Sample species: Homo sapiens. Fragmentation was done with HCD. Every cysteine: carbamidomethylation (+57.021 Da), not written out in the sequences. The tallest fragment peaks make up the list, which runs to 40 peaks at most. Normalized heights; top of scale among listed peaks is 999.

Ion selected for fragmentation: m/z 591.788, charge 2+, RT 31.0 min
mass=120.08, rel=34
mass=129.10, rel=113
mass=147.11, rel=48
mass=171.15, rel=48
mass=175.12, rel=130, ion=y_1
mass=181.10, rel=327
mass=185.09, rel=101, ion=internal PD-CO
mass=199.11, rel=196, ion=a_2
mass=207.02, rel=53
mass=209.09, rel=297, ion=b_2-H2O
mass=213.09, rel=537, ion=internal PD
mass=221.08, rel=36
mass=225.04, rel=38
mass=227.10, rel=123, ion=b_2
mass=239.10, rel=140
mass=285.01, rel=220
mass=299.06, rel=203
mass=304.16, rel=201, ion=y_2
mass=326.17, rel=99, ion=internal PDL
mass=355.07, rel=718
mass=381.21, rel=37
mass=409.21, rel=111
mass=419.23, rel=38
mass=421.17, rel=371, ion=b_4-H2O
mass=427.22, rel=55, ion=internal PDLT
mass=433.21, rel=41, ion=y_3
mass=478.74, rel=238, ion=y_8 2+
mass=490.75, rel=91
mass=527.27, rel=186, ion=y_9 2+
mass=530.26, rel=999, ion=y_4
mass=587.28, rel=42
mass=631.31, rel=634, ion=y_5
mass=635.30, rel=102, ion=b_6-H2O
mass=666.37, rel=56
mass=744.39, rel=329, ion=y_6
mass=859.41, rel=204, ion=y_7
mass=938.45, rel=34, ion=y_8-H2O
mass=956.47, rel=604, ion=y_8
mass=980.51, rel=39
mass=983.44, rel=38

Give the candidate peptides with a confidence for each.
{"EPPDLTPEER": 0.99}